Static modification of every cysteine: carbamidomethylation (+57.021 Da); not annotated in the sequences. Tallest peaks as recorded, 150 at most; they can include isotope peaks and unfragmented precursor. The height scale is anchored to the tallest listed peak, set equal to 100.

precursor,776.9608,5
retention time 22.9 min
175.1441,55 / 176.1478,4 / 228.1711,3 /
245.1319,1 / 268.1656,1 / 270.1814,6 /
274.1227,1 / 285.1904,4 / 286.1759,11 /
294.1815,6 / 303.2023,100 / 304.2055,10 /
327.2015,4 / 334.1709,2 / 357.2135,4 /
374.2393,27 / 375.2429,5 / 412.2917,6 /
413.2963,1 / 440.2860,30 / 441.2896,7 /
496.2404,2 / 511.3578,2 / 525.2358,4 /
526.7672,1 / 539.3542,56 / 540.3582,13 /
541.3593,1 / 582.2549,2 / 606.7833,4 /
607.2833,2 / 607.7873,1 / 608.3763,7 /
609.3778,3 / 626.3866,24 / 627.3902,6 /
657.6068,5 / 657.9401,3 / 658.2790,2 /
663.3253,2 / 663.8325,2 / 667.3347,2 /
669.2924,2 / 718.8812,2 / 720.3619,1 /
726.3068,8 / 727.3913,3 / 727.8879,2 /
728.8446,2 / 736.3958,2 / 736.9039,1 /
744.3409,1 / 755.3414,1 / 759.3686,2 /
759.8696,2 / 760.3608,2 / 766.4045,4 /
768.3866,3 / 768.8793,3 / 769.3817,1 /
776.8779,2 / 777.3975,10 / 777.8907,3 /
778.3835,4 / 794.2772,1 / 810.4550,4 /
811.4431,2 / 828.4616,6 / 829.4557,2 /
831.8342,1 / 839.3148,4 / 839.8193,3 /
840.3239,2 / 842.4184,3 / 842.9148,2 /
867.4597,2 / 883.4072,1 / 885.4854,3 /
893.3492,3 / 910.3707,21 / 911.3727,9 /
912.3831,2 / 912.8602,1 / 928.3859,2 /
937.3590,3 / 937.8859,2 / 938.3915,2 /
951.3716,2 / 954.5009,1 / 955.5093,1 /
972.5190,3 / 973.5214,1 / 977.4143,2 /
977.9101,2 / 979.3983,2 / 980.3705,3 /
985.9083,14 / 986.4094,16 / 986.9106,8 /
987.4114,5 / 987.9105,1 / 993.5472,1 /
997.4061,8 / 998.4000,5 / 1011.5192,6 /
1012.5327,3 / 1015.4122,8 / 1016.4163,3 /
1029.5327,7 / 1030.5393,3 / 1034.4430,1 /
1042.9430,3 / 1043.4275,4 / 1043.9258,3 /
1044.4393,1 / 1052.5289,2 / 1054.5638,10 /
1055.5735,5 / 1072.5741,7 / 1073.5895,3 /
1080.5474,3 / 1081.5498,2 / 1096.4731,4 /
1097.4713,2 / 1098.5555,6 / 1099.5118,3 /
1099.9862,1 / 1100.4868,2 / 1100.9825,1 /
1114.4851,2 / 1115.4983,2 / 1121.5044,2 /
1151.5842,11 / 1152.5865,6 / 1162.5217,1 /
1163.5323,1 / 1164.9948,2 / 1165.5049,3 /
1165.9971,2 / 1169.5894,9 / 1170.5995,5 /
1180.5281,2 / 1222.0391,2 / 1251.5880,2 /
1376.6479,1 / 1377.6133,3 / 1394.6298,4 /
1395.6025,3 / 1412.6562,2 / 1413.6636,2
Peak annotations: 228.1711 = b2; 294.1815 = y2; 496.2404 = y4; 657.6068 = y16 3+; 657.9401 = y16 3+ isotope; 658.2790 = y16 3+ 2nd isotope; 720.3619 = b13 2+; 755.3414 = y6; 768.3866 = b14-NH3 2+; 831.8342 = y13 2+; 842.4184 = b15 2+; 842.9148 = b15 2+ isotope; 883.4072 = y7; 928.3859 = y15-H2O 2+; 985.9083 = y16 2+; 986.4094 = y16 2+ isotope; 986.9106 = y16 2+ 2nd isotope; 987.4114 = y16 2+ 3rd isotope; 1042.9430 = y17 2+; 1164.9948 = y19 2+; 1165.5049 = y19 2+ isotope; 1165.9971 = y19 2+ 2nd isotope; 1169.5894 = b21-H2O 2+
Candidates:
- VKPGRCPVVTGQCLMLNPPNHCETDHQCVSDFK - 90%
Modified residues: only the fixed ones
Molecular formula: C162H258N50O51S5
Monoisotopic mass: 3879.7736 Da
Precursor error: -1.5 ppm
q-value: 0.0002
Protein: Antileukoproteinase (SLPI, M3Z1R4)
Measured neutral mass: 3879.768 Da

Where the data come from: Sample from Mustela nigripes. Sample details: material: semen (pooled by diet group); method: C18 nanoLC 60 min, Orbitrap Exploris 480, data-dependent acquisition. Cleavage enzyme: trypsin.